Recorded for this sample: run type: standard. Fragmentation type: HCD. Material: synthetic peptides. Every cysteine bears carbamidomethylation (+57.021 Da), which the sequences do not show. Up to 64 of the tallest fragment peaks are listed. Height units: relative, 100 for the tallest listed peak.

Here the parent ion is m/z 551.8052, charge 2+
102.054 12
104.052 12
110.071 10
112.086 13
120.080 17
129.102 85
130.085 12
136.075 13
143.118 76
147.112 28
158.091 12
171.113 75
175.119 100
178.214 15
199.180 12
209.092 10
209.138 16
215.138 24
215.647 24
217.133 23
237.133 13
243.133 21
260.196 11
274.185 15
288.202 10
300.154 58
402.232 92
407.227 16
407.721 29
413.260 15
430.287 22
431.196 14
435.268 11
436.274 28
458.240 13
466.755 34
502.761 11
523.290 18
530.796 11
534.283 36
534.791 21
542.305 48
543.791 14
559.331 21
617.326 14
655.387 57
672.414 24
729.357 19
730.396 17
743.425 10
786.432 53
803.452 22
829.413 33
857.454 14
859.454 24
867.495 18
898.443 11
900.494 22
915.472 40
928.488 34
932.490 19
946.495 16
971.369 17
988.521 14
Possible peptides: {"GLEMLERVR": 0.99}
Modified residues: none; Cleavages seen: 8 of 8; Order not fixed by the main ion series: none
Peaks accounted for:
102.054 12 E immonium
104.052 12 M immonium
110.071 10 ?
112.086 13 R-NH3 immonium
120.080 17 ?
129.102 85 ?
130.085 12 ?
136.075 13 ?
143.118 76 a2
147.112 28 ?
158.091 12 y1-NH3
171.113 75 b2
175.119 100 y1
178.214 15 ?
199.180 12 ?
209.092 10 ?
209.138 16 ?
215.138 24 int LE-CO
215.647 24 ?
217.133 23 ?
237.133 13 ?
243.133 21 int LE
260.196 11 ?
274.185 15 y2
288.202 10 ?
300.154 58 b3
402.232 92 y6^2
407.227 16 ?
407.721 29 ?
413.260 15 y3-NH3
430.287 22 y3
431.196 14 b4
435.268 11 ?
436.274 28 ?
458.240 13 y7-NH3^2
466.755 34 y7^2
502.761 11 ?
523.290 18 y8^2
530.796 11 ?
534.283 36 ?
534.791 21 ?
542.305 48 y4-NH3
543.791 14 ?
559.331 21 y4
617.326 14 ?
655.387 57 y5-NH3
672.414 24 y5
729.357 19 ?
730.396 17 ?
743.425 10 ?
786.432 53 y6-NH3
803.452 22 y6
829.413 33 b7
857.454 14 ?
859.454 24 ?
867.495 18 ?
898.443 11 ?
900.494 22 a8
915.472 40 y7-NH3
928.488 34 b8
932.490 19 y7
946.495 16 ?
971.369 17 ?
988.521 14 ?